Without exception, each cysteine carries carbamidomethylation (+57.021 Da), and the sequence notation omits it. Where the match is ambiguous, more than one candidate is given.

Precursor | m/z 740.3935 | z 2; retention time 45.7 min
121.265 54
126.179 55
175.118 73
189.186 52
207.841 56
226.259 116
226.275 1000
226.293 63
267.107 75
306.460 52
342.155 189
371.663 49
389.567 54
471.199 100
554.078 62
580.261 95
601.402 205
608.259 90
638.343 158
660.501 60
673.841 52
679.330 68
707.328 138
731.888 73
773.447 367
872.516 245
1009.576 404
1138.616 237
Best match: FGHEHVGDTVLLR [highly likely]
Modified residues: none; Precursor error: +6.4 ppm; Explained intensity: 58%; Bond coverage: 7 of 12; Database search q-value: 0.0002; Measured neutral mass: 1478.772 Da; Residues whose order the peaks leave open: F1-G2, G7-D8, T9-L12
Ions assigned: 175.118: y1, 267.107: int HE, 342.155: b3, 471.199: b4, 580.261: a5, 601.402: y5, 608.259: b5, 638.343: y11 2+, 679.330: a6, 707.328: b6, 773.447: y7, 872.516: y8, 1009.576: y9, 1138.616: y10

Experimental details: Species in the dataset: Synechocystis sp. PCC 6803 and Chlamydomonas reinhardtii. Sample conditions: extract: co-immunoprecipitation eluate, in-gel trypsin digest. Digest: trypsin. Fragmentation technique: HCD.